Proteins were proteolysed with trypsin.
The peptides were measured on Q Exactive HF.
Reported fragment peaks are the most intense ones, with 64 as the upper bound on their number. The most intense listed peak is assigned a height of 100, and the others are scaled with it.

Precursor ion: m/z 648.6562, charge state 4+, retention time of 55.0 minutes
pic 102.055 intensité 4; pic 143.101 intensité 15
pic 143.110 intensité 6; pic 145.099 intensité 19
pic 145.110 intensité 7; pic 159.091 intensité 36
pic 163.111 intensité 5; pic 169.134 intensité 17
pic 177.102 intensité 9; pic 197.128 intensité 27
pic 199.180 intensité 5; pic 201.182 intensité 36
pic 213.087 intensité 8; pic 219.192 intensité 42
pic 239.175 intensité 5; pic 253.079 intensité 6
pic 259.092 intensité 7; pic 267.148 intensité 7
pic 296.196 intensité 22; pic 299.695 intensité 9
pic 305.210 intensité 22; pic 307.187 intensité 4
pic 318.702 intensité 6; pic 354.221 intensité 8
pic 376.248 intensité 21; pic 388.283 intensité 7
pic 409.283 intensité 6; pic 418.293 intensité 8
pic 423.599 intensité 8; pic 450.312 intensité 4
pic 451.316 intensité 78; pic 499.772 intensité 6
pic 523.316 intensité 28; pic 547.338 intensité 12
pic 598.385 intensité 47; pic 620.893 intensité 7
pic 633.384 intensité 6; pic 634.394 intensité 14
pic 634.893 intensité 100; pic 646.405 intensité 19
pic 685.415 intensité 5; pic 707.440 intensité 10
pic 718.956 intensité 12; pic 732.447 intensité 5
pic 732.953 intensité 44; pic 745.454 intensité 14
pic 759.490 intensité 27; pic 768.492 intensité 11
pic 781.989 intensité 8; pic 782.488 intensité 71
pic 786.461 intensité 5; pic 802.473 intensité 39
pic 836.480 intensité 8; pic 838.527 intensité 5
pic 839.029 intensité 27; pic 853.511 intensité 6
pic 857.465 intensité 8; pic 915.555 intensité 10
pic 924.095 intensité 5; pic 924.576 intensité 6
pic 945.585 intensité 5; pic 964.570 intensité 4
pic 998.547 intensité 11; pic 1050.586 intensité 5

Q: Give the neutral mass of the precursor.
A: In daltons, 2590.596, from (m/z − 1.00728) × 4.

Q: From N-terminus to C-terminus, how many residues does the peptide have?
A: Residues: 15.

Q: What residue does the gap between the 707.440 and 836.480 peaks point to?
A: gap=129.040; residue=glutamate (E); residue mass=129.043

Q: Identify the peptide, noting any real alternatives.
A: (itraq8)-AFIAEK(itraq8)PVVIIGFFK(itraq8)
Match confidence: 99%
Also possible: nothing close

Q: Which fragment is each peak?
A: {"y1": 451.316, "y2": 598.385, "y2²⁺": 299.695, "y3": 745.454, "y4": 802.473, "y5": 915.555, "b1": 376.248, "b2": 523.316, "b4": 707.440, "b5": 836.480, "b6²⁺": 634.893, "b8²⁺": 732.953, "b9²⁺": 782.488, "b10²⁺": 839.029, "int. PV-CO": 169.134, "int. PV": 197.128, "int. PVV": 296.196, "int. PVVI": 409.283, "int. AEK(itraq8)": 633.384, "Imm-E": 102.055, "intact tag": 305.210}